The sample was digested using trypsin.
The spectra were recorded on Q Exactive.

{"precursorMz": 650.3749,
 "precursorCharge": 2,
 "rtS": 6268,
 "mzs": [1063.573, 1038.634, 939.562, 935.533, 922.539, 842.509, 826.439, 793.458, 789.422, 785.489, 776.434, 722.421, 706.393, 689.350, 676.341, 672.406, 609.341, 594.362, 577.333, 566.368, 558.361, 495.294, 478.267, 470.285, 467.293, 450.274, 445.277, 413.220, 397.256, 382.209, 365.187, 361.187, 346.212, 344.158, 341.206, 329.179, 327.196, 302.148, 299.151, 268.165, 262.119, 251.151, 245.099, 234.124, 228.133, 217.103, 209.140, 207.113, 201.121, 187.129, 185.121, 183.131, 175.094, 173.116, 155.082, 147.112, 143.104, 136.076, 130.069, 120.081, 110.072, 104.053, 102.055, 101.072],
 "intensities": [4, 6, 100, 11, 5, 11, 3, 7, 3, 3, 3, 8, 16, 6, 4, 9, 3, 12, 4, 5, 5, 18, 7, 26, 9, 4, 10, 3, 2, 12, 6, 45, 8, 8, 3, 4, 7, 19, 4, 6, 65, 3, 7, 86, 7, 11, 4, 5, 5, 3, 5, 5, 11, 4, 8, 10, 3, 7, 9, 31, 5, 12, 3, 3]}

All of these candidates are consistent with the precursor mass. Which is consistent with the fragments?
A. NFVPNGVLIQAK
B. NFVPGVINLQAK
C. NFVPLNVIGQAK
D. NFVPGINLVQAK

NFVPGINLVQAK, candidate D.

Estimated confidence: 0.99
Labelled peaks: imm(Q) (101.072); imm(F) (120.081); y1 (147.112); int PG (155.082); y2-NH3 (201.121); int IN (228.133); a2 (234.124); b2 (262.119); int PGI (268.165); y3-NH3 (329.179); b3-NH3 (344.158); y3 (346.212); b3 (361.187); int PGIN (382.209); y4 (445.277); y9++ (470.285); int PGINL (495.294); y5 (558.361); int PGINLV (594.362); y6 (672.406); y7 (785.489); y8 (842.509); y9-NH3 (922.539); y9 (939.562); y10 (1038.634)